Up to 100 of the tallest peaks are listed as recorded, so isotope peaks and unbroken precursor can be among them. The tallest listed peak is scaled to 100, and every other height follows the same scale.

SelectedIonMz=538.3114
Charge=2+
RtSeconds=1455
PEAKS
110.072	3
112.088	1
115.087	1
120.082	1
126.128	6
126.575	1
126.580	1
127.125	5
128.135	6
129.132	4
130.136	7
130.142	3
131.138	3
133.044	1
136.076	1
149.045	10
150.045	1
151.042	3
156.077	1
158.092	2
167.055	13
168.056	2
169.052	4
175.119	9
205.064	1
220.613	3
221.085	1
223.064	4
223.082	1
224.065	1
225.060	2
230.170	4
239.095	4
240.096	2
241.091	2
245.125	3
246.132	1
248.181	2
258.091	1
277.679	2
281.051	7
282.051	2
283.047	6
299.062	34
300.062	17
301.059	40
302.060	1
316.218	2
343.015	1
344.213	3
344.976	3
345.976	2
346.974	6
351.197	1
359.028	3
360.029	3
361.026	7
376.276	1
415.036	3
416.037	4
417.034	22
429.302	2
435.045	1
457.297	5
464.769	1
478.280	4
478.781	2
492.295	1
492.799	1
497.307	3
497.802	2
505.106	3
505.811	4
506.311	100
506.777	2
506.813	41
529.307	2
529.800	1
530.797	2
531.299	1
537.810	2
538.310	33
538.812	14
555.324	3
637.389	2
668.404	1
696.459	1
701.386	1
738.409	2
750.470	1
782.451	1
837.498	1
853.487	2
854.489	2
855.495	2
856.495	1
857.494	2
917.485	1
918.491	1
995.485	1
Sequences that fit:
1. (tmt)-NLPM(ox)ISR 0.90
PTMs: a TMT 6/10/11-plex tag on the N-terminus and oxidation on M4 | Chemical formula: C43[13C]4H83N12[15N]O13S | Calculated mass: 1074.6059 Da | Mass error: +2.2 ppm | Matched intensity: 49% | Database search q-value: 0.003 | Organism: Oceanidesulfovibrio marinus | Neutral mass: 1074.608 Da
Peak annotations: 112.09 -> immonium R-NH3, 126.13 -> reporter ion, 127.13 -> reporter ion, 128.14 -> reporter ion, 129.13 -> reporter ion, 130.14 -> reporter ion, 130.14 -> reporter ion, 131.14 -> reporter ion, 158.09 -> y1-NH3+, 175.12 -> y1+, 230.17 -> cleaved tag, 245.13 -> y2-NH3+, 316.22 -> a1+, 344.21 -> b1+, 429.30 -> a2+, 457.30 -> b2+, 506.31 -> precursor-CH4SO++, 506.81 -> precursor-CH4SO++ isotope, 529.31 -> precursor-H2O++, 529.80 -> precursor-NH3++, 538.31 -> precursor++, 538.81 -> precursor++ isotope, 555.32 -> y5-CH4SO+, 637.39 -> b4-CH4SO+, 701.39 -> b4+, 750.47 -> b5-CH4SO+, 837.50 -> b6-CH4SO+

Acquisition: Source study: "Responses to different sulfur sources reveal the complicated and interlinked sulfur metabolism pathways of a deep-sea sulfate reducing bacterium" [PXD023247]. The sample was prepared from Oceanidesulfovibrio marinus. Sample details: run type: fraction series; strain: CS1; material: cells. The proteins had been digested by trypsin. Setup: Q Exactive Plus, HCD.